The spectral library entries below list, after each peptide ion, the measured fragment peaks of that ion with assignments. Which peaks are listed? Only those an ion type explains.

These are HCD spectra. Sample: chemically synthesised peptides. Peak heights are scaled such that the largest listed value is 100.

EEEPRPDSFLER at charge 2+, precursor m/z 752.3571
102.06 <5> (a1)
112.09 <5> (R-NH3 immonium)
120.08 <7> (F immonium)
158.09 <6> (y1-NH3)
175.12 <47> (y1)
209.09 <2> (int(EP-H2O))
213.09 <5> (int(PD))
215.14 <2> (int(LE-CO))
227.10 <2> (int(EP))
231.10 <12> (a2)
235.11 <2> (int(SF))
241.08 <12> (b2-H2O)
243.13 <2> (int(LE))
254.16 <10> (int(PR))
259.09 <12> (b2)
287.13 <5> (y2-NH3)
304.16 <3> (y2)
370.13 <2> (b3-H2O)
388.13 <2> (b3)
400.22 <3> (y3-NH3)
417.25 <3> (y3)
432.22 <3> (y7²⁺)
447.19 <2> (int(PDSF))
466.24 <11> (int(PRPD))
501.76 <5> (y8-NH3²⁺)
510.27 <1> (y8²⁺)
549.79 <2> (y9-H2O²⁺)
550.28 <11> (y9-NH3²⁺)
553.27 <2> (int(PRPDS))
558.79 <100> (y9²⁺)
560.27 <2> (int(PDSFL))
564.32 <3> (y4)
613.30 <3> (a5)
614.31 <4> (y10-H2O²⁺)
623.31 <10> (y10²⁺)
633.33 <2> (y5-H2O)
641.29 <6> (b5)
651.35 <45> (y5)
678.83 <2> (y11-H2O²⁺)
679.33 <2> (y11-H2O²⁺ isotope)
687.84 <13> (y11²⁺)
689.31 <2> (int(PDSFLE))
743.35 <26> (parent-H2O²⁺)
749.35 <2> (y6-NH3)
766.37 <3> (y6)
835.36 <4> (b7-H2O)
845.41 <3> (y7-H2O)
846.40 <3> (y7-NH3)
853.37 <21> (b7)
863.43 <48> (y7)
922.39 <4> (b8-H2O)
940.40 <6> (b8)
1002.50 <4> (y8-NH3)
1059.47 <6> (a9)
1069.45 <3> (b9-H2O)
1087.47 <10> (b9)
1099.55 <14> (y9-NH3)
1172.55 <8> (a10)
1200.55 <6> (b10)
1228.60 <2> (y10-NH3)
1301.60 <7> (a11)
1329.59 <7> (b11)
How sure: near certain, 99%